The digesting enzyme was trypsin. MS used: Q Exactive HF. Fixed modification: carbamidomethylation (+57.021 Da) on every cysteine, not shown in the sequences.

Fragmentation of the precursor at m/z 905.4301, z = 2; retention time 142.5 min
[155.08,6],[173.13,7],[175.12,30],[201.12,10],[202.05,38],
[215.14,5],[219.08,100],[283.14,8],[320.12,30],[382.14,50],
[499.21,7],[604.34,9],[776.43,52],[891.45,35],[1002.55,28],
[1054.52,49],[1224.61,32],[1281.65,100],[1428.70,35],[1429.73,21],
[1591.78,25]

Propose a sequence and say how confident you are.
AM(+15.99)YFGGLYDATTQTVR
Confidence: secure, 99%

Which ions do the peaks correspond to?
155.08 (b2-64) | 173.13 (int. TV-28) | 175.12 (y1) | 201.12 (int. TV) | 219.08 (b2) | 382.14 (b3) | 604.34 (y5) | 776.43 (y7) | 891.45 (y8) | 1054.52 (y9) | 1224.61 (y11) | 1281.65 (y12) | 1428.70 (y13) | 1591.78 (y14)